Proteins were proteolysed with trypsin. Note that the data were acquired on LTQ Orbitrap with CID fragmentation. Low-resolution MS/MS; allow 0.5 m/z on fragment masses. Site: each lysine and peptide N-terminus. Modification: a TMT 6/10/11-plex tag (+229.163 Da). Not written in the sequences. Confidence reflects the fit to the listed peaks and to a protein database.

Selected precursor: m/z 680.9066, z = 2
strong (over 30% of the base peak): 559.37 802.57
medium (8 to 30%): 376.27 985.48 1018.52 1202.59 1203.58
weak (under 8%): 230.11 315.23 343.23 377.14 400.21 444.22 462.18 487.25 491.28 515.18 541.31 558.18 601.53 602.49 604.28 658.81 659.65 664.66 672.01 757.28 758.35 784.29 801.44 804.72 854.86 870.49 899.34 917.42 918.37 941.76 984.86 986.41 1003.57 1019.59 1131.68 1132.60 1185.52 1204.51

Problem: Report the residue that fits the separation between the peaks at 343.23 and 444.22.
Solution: The residue mass of threonine (T) is 101.05, which matches the gap of 100.99.

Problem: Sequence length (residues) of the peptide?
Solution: 8 residues.

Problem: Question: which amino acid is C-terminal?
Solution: K = lysine.

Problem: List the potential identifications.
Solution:
1) ITDPTIDK - 99%

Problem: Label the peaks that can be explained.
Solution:
- y1, 376.27
- y2, 491.28
- y3, 604.28
- y5, 802.57
- y6, 917.42
- y7, 1018.52
- b1, 343.23
- b2, 444.22
- b3, 559.37
- b6, 870.49
- b7, 985.48
- b3-H2O, 541.31
- a1, 315.23
- parent-H2O²⁺, 672.01
- y1 iso1, 377.14
- y6 iso1, 918.37
- b7 iso1, 986.41
- y7 iso1, 1019.59

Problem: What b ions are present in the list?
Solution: b1, b2, b3, b6 and b7.

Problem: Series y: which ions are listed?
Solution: y1, y2, y3, y5, y6 and y7.